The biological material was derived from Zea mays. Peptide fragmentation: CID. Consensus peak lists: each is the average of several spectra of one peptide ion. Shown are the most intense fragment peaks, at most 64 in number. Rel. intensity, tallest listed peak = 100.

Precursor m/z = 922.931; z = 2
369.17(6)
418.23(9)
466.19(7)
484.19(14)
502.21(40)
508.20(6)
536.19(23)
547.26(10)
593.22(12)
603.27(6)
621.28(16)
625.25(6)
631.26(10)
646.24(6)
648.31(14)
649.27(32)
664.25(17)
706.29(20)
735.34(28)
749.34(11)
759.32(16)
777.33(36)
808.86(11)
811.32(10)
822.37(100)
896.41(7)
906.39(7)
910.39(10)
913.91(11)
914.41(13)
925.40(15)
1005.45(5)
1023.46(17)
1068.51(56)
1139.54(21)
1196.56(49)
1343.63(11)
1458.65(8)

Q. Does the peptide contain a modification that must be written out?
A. No.

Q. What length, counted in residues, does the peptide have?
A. Length: 18 residues.

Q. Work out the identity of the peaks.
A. 369.17: b4-H2O, 418.23: y4, 484.19: b5-H2O, 502.21: b5, 547.26: y5, 621.28: a6, 631.26: b6-H2O, 648.31: y6, 649.27: b6, 706.29: b7, 735.34: y7, 749.34: a8, 759.32: b8-H2O, 777.33: b8, 808.86: y16^2, 822.37: y8, 906.39: b9-H2O, 913.91: precursor-H2O^2, 914.41: precursor-NH3^2, 1005.45: b10-H2O, 1023.46: b10, 1068.51: y10, 1139.54: y11, 1196.56: y12, 1343.63: y13, 1458.65: y14

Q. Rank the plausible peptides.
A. IDASDFGAFVSSTEEAAK (99%)

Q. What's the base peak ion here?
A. You are looking at y8 at m/z 822.37, which corresponds to the last 8 residues (SSTEEAAK), charge 1+.

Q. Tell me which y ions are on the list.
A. y4, y5, y6, y7, y8, y10, y11, y12, y13, y14 and y16.

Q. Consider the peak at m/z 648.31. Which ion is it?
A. The ion observed at m/z 648.31 is y6. It represents the last 6 residues (TEEAAK), charge 1+.